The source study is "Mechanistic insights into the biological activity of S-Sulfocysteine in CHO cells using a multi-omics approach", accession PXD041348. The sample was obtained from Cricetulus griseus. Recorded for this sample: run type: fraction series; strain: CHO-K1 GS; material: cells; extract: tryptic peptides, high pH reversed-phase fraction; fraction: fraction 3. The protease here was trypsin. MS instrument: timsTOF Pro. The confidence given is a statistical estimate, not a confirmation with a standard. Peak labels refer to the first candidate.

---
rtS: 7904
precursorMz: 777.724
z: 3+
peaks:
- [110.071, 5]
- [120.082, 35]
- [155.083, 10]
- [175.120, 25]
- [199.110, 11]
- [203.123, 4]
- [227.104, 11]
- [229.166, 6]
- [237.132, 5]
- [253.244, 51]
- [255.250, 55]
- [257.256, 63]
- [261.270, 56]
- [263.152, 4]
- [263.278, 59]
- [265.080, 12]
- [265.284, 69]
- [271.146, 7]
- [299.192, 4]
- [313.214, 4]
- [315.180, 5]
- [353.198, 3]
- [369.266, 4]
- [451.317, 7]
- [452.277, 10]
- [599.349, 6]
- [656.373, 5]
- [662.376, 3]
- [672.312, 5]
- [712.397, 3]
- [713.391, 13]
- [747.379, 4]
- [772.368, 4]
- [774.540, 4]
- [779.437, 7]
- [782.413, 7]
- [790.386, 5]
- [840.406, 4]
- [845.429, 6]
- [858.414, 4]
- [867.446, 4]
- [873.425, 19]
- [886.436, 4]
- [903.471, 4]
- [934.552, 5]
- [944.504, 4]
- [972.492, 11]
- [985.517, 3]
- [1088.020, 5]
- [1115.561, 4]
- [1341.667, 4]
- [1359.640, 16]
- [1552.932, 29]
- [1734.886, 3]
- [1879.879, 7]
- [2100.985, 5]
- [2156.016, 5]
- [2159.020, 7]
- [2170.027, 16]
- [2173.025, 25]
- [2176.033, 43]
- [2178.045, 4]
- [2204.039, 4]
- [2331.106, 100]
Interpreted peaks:
y_1: 175.120
y_6: 790.386
y_7: 903.471
y_16: 1879.879
b_1: 452.277
b_2: 599.349
b_3: 656.373
b_4: 713.391
b_5: 873.425
b_6: 972.492
y_5-17: 672.312
y_6-18: 772.368
y_7-17: 886.436
y_8-17: 985.517
y_9-18: 1115.561
y_11-18: 1341.667
a_5: 845.429
a_6: 944.504
immonium F: 120.082
Candidate: [+304.2071]-FFGGC[+57.0215]VPEMVLTQDDRR (99%)
Elemental formula: C95[13C]7H160N26[15N]2O30S2
Calculated mass: 2330.1472 Da
Matched intensity: 19%
Bonds covered: 9 of 16
Protein match: Methionine--tRNA ligase, cytoplasmic (Mars1, G3HW44)
Location: 664-680
Species: Cricetulus griseus
Neutral mass: 2330.150 Da